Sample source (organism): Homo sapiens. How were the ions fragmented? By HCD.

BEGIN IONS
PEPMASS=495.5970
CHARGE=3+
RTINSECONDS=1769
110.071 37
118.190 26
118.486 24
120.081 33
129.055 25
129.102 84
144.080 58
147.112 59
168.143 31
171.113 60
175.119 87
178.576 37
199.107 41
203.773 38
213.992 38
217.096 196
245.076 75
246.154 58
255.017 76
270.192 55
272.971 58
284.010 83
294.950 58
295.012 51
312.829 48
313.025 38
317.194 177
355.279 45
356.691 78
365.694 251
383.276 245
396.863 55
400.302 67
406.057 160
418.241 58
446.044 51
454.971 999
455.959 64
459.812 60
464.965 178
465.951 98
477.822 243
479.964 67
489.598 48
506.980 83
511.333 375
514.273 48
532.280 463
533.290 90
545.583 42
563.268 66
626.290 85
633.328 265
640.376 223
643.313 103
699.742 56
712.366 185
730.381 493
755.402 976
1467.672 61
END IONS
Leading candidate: RILQEDPTNTAAR
Estimated confidence: 0.99
PTMs: none | Elemental formula: C61H105N21O22 | Calculated monoisotopic mass: 1483.7743 Da | Precursor mass error: -3.5 ppm | Explained intensity: 54% | Backbone bonds with an ion: 11 of 12 | Species: Homo sapiens | Observed mass: 1483.769 Da | Order taken from the database: R1-I2
Marked peaks:
mz,ion
175.119,y1
246.154,y2
317.194,y3
418.241,y4
532.280,y5
633.328,y6
730.381,y7
365.694,y7(2+)
270.192,b2
383.276,b3
511.333,b4
640.376,b5
755.402,b6
514.273,y5-18
712.366,y7-18
356.691,y7-18(2+)
355.279,a3
489.598,prec-18(3+)
171.113,internal PT-28
199.107,internal PT
245.076,internal ED